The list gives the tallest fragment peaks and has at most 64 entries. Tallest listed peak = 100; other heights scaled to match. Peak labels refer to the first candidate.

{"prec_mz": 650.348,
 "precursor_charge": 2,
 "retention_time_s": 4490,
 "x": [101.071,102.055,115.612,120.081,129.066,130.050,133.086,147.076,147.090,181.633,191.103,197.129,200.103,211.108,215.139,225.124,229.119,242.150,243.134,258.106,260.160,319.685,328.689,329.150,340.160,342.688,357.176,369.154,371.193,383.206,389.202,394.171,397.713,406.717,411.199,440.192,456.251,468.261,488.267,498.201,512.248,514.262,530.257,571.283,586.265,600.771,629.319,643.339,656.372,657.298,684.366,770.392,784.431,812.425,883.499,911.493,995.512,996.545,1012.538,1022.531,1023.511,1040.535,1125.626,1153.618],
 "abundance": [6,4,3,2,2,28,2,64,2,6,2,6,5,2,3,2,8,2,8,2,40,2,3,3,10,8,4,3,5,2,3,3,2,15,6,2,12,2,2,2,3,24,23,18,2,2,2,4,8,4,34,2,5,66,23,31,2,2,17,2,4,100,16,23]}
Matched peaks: 147.076 [y1], 260.160 [y2], 389.202 [y3], 488.267 [y4], 514.262 [b4], 571.283 [b5], 684.366 [b6], 342.688 [b6^2], 812.425 [b7], 406.717 [b7^2], 911.493 [b8], 456.251 [b8^2], 1040.535 [b9], 1153.618 [b10], 129.066 [y1-H2O], 130.050 [y1-NH3], 242.150 [y2-H2O], 243.134 [y2-NH3], 371.193 [y3-H2O], 397.713 [b7-H2O^2], 1022.531 [b9-H2O], 1023.511 [b9-NH3], 656.372 [a6], 784.431 [a7], 883.499 [a8], 1012.538 [a9], 1125.626 [a10], 229.119 [internal-LD], 357.176 [internal-QVE], 101.071 [imm Q], 102.055 [imm E]
Leading candidate: RELDGIQVELQ, probability 99%
Modifications: none
Molecular formula: C55H94N16O20
Intensity explained: 83%
Bonds covered: 7 of 10
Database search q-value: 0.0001
Precursor neutral mass: 1298.681 Da

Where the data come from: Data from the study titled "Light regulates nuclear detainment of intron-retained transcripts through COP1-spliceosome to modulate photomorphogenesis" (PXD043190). The sample material stems from Arabidopsis thaliana. Experimental condition: genotype: DCS1 overexpression (YFP tag); treatment: immunoprecipitation bait DCS1 (YFP tag). For digestion, trypsin was used. How were the spectra acquired? On Orbitrap Fusion, using HCD.